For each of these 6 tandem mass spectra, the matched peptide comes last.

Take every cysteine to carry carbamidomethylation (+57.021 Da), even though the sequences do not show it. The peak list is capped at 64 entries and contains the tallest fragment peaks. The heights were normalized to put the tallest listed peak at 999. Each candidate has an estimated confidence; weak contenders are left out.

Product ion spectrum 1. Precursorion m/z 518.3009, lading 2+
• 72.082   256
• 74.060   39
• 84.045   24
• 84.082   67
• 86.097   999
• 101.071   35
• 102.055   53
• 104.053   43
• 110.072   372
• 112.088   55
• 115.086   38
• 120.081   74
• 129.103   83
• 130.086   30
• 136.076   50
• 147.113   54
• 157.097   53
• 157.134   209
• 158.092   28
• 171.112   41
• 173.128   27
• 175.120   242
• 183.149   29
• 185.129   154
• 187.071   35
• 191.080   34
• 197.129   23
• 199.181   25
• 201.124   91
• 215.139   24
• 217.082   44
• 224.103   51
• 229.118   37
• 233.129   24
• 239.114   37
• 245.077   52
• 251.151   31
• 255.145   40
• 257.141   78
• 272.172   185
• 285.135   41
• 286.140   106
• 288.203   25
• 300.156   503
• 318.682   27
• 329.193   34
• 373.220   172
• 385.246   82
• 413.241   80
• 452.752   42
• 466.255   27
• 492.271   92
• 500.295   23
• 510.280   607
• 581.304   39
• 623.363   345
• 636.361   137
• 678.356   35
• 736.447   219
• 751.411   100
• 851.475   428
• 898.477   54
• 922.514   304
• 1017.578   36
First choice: LADLLHTPR
Probability: 0.99
Close rivals: none
Assignments:
• 72.082   256 unassigned
• 74.060   39 immonium T
• 84.045   24 unassigned
• 84.082   67 unassigned
• 86.097   999 immonium L/I
• 101.071   35 unassigned
• 102.055   53 unassigned
• 104.053   43 unassigned
• 110.072   372 immonium H
• 112.088   55 immonium R-NH3
• 115.086   38 unassigned
• 120.081   74 unassigned
• 129.103   83 unassigned
• 130.086   30 unassigned
• 136.076   50 unassigned
• 147.113   54 unassigned
• 157.097   53 unassigned
• 157.134   209 a2
• 158.092   28 y1-NH3
• 171.112   41 unassigned
• 173.128   27 unassigned
• 175.120   242 y1
• 183.149   29 unassigned
• 185.129   154 b2
• 187.071   35 internal AD
• 191.080   34 unassigned
• 197.129   23 unassigned
• 199.181   25 unassigned
• 201.124   91 internal DL-CO
• 215.139   24 unassigned
• 217.082   44 unassigned
• 224.103   51 unassigned
• 229.118   37 internal DL
• 233.129   24 unassigned
• 239.114   37 internal HT
• 245.077   52 unassigned
• 251.151   31 internal LH
• 255.145   40 y2-NH3
• 257.141   78 unassigned
• 272.172   185 y2
• 285.135   41 unassigned
• 286.140   106 unassigned
• 288.203   25 unassigned
• 300.156   503 b3
• 318.682   27 unassigned
• 329.193   34 unassigned
• 373.220   172 y3
• 385.246   82 a4
• 413.241   80 b4
• 452.752   42 y8-H2O^2
• 466.255   27 unassigned
• 492.271   92 y4-H2O
• 500.295   23 unassigned
• 510.280   607 y4
• 581.304   39 unassigned
• 623.363   345 y5
• 636.361   137 unassigned
• 678.356   35 unassigned
• 736.447   219 y6
• 751.411   100 unassigned
• 851.475   428 y7
• 898.477   54 unassigned
• 922.514   304 y8
• 1017.578   36 unassigned

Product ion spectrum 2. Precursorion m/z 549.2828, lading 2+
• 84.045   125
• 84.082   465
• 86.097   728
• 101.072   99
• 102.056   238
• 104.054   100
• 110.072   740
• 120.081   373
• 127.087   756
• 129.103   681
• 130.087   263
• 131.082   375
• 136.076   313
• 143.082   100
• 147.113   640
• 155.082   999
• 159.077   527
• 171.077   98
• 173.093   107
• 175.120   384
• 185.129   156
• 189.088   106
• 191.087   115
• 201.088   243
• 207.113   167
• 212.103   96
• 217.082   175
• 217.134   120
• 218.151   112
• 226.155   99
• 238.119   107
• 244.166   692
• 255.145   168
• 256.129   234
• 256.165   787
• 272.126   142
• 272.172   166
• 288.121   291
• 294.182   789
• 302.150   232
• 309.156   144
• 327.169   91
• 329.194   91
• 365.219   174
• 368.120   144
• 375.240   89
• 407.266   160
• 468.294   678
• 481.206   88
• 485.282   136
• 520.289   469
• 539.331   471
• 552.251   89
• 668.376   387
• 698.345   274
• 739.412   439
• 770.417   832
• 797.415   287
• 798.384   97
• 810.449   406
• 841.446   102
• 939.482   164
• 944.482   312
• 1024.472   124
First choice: SAEAAEAPVPR
Probability: 0.99
Close rivals: none
Assignments:
• 84.045   125 immonium E-H2O
• 84.082   465 unassigned
• 86.097   728 unassigned
• 101.072   99 unassigned
• 102.056   238 immonium E
• 104.054   100 unassigned
• 110.072   740 unassigned
• 120.081   373 unassigned
• 127.087   756 unassigned
• 129.103   681 unassigned
• 130.087   263 unassigned
• 131.082   375 a2
• 136.076   313 unassigned
• 143.082   100 unassigned
• 147.113   640 unassigned
• 155.082   999 unassigned
• 159.077   527 b2
• 171.077   98 unassigned
• 173.093   107 unassigned
• 175.120   384 y1
• 185.129   156 unassigned
• 189.088   106 unassigned
• 191.087   115 unassigned
• 201.088   243 unassigned
• 207.113   167 unassigned
• 212.103   96 unassigned
• 217.082   175 unassigned
• 217.134   120 unassigned
• 218.151   112 unassigned
• 226.155   99 unassigned
• 238.119   107 unassigned
• 244.166   692 unassigned
• 255.145   168 y2-NH3
• 256.129   234 unassigned
• 256.165   787 unassigned
• 272.126   142 internal AEA
• 272.172   166 y2
• 288.121   291 b3
• 294.182   789 internal PVP
• 302.150   232 unassigned
• 309.156   144 unassigned
• 327.169   91 unassigned
• 329.194   91 unassigned
• 365.219   174 internal APVP
• 368.120   144 unassigned
• 375.240   89 unassigned
• 407.266   160 unassigned
• 468.294   678 y4
• 481.206   88 unassigned
• 485.282   136 unassigned
• 520.289   469 unassigned
• 539.331   471 y5
• 552.251   89 unassigned
• 668.376   387 y6
• 698.345   274 unassigned
• 739.412   439 y7
• 770.417   832 unassigned
• 797.415   287 unassigned
• 798.384   97 unassigned
• 810.449   406 y8
• 841.446   102 unassigned
• 939.482   164 unassigned
• 944.482   312 unassigned
• 1024.472   124 unassigned

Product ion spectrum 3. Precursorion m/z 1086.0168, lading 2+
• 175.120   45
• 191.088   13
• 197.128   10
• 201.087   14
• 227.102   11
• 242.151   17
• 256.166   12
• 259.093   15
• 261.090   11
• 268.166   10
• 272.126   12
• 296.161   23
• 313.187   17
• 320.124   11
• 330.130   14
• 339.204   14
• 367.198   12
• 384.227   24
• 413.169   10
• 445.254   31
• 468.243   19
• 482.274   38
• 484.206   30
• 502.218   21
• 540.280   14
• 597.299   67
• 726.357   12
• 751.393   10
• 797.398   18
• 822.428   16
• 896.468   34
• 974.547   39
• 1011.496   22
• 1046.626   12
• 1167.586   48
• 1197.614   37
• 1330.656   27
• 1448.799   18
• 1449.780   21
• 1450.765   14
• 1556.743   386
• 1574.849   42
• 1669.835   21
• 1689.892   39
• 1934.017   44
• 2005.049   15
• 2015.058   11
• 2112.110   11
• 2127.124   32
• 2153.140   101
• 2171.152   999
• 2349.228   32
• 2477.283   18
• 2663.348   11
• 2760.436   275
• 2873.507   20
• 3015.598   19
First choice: AAEETLPEYGVDVAWYTTR
Probability: 0.99
Close rivals: none
Assignments:
• 175.120   45 y1
• 191.088   13 unassigned
• 197.128   10 unassigned
• 201.087   14 unassigned
• 227.102   11 unassigned
• 242.151   17 unassigned
• 256.166   12 unassigned
• 259.093   15 unassigned
• 261.090   11 unassigned
• 268.166   10 unassigned
• 272.126   12 b3
• 296.161   23 unassigned
• 313.187   17 unassigned
• 320.124   11 unassigned
• 330.130   14 internal AEE
• 339.204   14 unassigned
• 367.198   12 unassigned
• 384.227   24 unassigned
• 413.169   10 unassigned
• 445.254   31 unassigned
• 468.243   19 unassigned
• 482.274   38 unassigned
• 484.206   30 b5-H2O
• 502.218   21 b5
• 540.280   14 y4
• 597.299   67 b6-H2O
• 726.357   12 y5
• 751.393   10 unassigned
• 797.398   18 y6
• 822.428   16 unassigned
• 896.468   34 y7
• 974.547   39 unassigned
• 1011.496   22 y8
• 1046.626   12 unassigned
• 1167.586   48 y10
• 1197.614   37 unassigned
• 1330.656   27 y11
• 1448.799   18 unassigned
• 1449.780   21 unassigned
• 1450.765   14 unassigned
• 1556.743   386 y13
• 1574.849   42 unassigned
• 1669.835   21 y14
• 1689.892   39 unassigned
• 1934.017   44 unassigned
• 2005.049   15 unassigned
• 2015.058   11 unassigned
• 2112.110   11 unassigned
• 2127.124   32 unassigned
• 2153.140   101 unassigned
• 2171.152   999 unassigned
• 2349.228   32 unassigned
• 2477.283   18 unassigned
• 2663.348   11 unassigned
• 2760.436   275 unassigned
• 2873.507   20 unassigned
• 3015.598   19 unassigned

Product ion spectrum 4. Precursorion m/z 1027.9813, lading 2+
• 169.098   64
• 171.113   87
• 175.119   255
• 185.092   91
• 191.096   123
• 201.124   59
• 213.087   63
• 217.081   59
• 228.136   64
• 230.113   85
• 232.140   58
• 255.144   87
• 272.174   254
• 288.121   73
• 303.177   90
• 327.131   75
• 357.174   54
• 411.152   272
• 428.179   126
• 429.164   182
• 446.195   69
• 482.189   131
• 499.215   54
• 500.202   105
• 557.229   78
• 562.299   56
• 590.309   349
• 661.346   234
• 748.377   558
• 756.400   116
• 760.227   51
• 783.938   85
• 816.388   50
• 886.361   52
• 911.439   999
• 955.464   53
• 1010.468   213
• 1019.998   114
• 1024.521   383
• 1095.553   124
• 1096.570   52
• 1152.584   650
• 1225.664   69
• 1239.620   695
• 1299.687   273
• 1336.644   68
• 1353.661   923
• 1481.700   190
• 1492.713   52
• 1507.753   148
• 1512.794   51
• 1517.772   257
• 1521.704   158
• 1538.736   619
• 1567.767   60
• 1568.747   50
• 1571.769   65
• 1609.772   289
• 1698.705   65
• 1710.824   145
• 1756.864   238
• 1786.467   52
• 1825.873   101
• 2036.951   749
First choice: QTDTAGQNSGAIYSAGGGFPR
Probability: 0.99
Close rivals: none
Assignments:
• 169.098   64 unassigned
• 171.113   87 unassigned
• 175.119   255 y1
• 185.092   91 unassigned
• 191.096   123 unassigned
• 201.124   59 unassigned
• 213.087   63 b2-NH3
• 217.081   59 internal TD
• 228.136   64 unassigned
• 230.113   85 b2
• 232.140   58 unassigned
• 255.144   87 y2-NH3
• 272.174   254 y2
• 288.121   73 internal DTA
• 303.177   90 unassigned
• 327.131   75 b3-H2O
• 357.174   54 unassigned
• 411.152   272 unassigned
• 428.179   126 b4-H2O
• 429.164   182 b4-NH3
• 446.195   69 b4
• 482.189   131 unassigned
• 499.215   54 b5-H2O
• 500.202   105 b5-NH3
• 557.229   78 b6-NH3
• 562.299   56 unassigned
• 590.309   349 y6
• 661.346   234 y7
• 748.377   558 y8
• 756.400   116 unassigned
• 760.227   51 unassigned
• 783.938   85 unassigned
• 816.388   50 unassigned
• 886.361   52 b9-NH3
• 911.439   999 y9
• 955.464   53 unassigned
• 1010.468   213 unassigned
• 1019.998   114 unassigned
• 1024.521   383 y10
• 1095.553   124 y11
• 1096.570   52 unassigned
• 1152.584   650 y12
• 1225.664   69 unassigned
• 1239.620   695 y13
• 1299.687   273 unassigned
• 1336.644   68 y14-NH3
• 1353.661   923 y14
• 1481.700   190 y15
• 1492.713   52 unassigned
• 1507.753   148 unassigned
• 1512.794   51 unassigned
• 1517.772   257 unassigned
• 1521.704   158 y16-NH3
• 1538.736   619 y16
• 1567.767   60 unassigned
• 1568.747   50 unassigned
• 1571.769   65 unassigned
• 1609.772   289 y17
• 1698.705   65 unassigned
• 1710.824   145 y18
• 1756.864   238 unassigned
• 1786.467   52 unassigned
• 1825.873   101 y19
• 2036.951   749 unassigned

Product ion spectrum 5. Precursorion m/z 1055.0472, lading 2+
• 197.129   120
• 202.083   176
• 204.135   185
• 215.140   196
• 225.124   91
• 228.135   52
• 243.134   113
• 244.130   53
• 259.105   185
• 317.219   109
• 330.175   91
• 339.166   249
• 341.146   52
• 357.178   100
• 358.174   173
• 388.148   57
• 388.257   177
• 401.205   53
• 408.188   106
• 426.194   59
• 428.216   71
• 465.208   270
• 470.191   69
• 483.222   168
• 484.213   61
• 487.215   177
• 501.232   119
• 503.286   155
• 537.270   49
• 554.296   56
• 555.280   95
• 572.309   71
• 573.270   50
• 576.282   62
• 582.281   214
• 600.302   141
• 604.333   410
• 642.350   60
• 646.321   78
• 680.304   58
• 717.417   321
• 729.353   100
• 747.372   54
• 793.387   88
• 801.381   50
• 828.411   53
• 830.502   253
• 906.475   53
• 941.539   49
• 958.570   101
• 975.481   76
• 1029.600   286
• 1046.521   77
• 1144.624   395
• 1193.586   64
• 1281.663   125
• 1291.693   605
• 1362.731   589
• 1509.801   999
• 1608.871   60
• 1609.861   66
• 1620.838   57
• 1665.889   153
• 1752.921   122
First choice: EINSGVFAFDAQLLTDALGK
Probability: 0.99
Close rivals: none
Assignments:
• 197.129   120 unassigned
• 202.083   176 internal NS
• 204.135   185 y2
• 215.140   196 a2
• 225.124   91 b2-H2O
• 228.135   52 internal IN
• 243.134   113 b2
• 244.130   53 internal SGV
• 259.105   185 internal NSG
• 317.219   109 y3
• 330.175   91 unassigned
• 339.166   249 b3-H2O
• 341.146   52 unassigned
• 357.178   100 b3
• 358.174   173 internal NSGV
• 388.148   57 unassigned
• 388.257   177 y4
• 401.205   53 internal LTDA
• 408.188   106 unassigned
• 426.194   59 unassigned
• 428.216   71 internal DAQL
• 465.208   270 unassigned
• 470.191   69 unassigned
• 483.222   168 b5-H2O
• 484.213   61 unassigned
• 487.215   177 unassigned
• 501.232   119 b5
• 503.286   155 y5
• 537.270   49 unassigned
• 554.296   56 unassigned
• 555.280   95 unassigned
• 572.309   71 a6
• 573.270   50 unassigned
• 576.282   62 unassigned
• 582.281   214 unassigned
• 600.302   141 b6
• 604.333   410 y6
• 642.350   60 unassigned
• 646.321   78 unassigned
• 680.304   58 unassigned
• 717.417   321 y7
• 729.353   100 b7-H2O
• 747.372   54 b7
• 793.387   88 unassigned
• 801.381   50 b8-NH3
• 828.411   53 unassigned
• 830.502   253 y8
• 906.475   53 unassigned
• 941.539   49 y9-NH3
• 958.570   101 y9
• 975.481   76 unassigned
• 1029.600   286 y10
• 1046.521   77 unassigned
• 1144.624   395 y11
• 1193.586   64 unassigned
• 1281.663   125 unassigned
• 1291.693   605 y12
• 1362.731   589 y13
• 1509.801   999 y14
• 1608.871   60 y15
• 1609.861   66 y15 13C
• 1620.838   57 unassigned
• 1665.889   153 y16
• 1752.921   122 y17

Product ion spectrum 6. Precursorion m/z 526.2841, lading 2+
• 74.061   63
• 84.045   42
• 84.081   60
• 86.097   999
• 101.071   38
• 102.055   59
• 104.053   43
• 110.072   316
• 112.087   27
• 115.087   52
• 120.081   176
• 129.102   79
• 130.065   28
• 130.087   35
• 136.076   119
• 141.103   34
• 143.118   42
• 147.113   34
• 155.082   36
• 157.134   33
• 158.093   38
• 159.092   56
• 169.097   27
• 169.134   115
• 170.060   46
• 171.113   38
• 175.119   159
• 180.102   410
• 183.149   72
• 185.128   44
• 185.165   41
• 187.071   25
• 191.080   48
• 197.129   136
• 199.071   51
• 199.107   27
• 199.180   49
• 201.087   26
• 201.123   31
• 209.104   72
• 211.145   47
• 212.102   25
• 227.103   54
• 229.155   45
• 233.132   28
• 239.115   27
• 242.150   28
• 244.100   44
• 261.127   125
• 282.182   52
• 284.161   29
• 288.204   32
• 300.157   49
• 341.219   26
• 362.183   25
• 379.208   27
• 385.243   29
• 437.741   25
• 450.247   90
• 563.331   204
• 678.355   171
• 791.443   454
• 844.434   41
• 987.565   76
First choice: LM(ox)LDIAGFR
Probability: 0.99
Close rivals: none
Assignments:
• 74.061   63 unassigned
• 84.045   42 unassigned
• 84.081   60 unassigned
• 86.097   999 immonium L/I
• 101.071   38 unassigned
• 102.055   59 unassigned
• 104.053   43 immonium M
• 110.072   316 unassigned
• 112.087   27 immonium R-NH3
• 115.087   52 unassigned
• 120.081   176 immonium F
• 129.102   79 unassigned
• 130.065   28 unassigned
• 130.087   35 unassigned
• 136.076   119 unassigned
• 141.103   34 unassigned
• 143.118   42 unassigned
• 147.113   34 unassigned
• 155.082   36 unassigned
• 157.134   33 internal IA-CO
• 158.093   38 y1-NH3
• 159.092   56 unassigned
• 169.097   27 unassigned
• 169.134   115 unassigned
• 170.060   46 unassigned
• 171.113   38 unassigned
• 175.119   159 y1
• 180.102   410 unassigned
• 183.149   72 unassigned
• 185.128   44 internal IA
• 185.165   41 unassigned
• 187.071   25 unassigned
• 191.080   48 unassigned
• 197.129   136 b2-CH4SO
• 199.071   51 unassigned
• 199.107   27 unassigned
• 199.180   49 unassigned
• 201.087   26 unassigned
• 201.123   31 unassigned
• 209.104   72 unassigned
• 211.145   47 unassigned
• 212.102   25 unassigned
• 227.103   54 unassigned
• 229.155   45 unassigned
• 233.132   28 a2
• 239.115   27 unassigned
• 242.150   28 internal IAG
• 244.100   44 unassigned
• 261.127   125 b2
• 282.182   52 unassigned
• 284.161   29 unassigned
• 288.204   32 unassigned
• 300.157   49 internal DIA
• 341.219   26 unassigned
• 362.183   25 y3-NH3
• 379.208   27 y3
• 385.243   29 unassigned
• 437.741   25 unassigned
• 450.247   90 y4
• 563.331   204 y5
• 678.355   171 y6
• 791.443   454 y7
• 844.434   41 unassigned
• 987.565   76 unassigned

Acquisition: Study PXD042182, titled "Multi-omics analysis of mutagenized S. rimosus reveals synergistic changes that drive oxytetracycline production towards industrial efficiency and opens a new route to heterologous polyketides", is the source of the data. Sample organism: Streptomyces rimosus subsp. rimosus. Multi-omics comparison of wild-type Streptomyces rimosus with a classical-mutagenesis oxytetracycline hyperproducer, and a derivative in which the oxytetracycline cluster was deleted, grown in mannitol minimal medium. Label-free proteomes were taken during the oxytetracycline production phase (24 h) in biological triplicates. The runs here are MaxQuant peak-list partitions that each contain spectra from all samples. Protease: trypsin. The instrument in this experiment was Q Exactive HF. Fragment peaks have been charge-reduced to 1+ wherever their charge could be determined.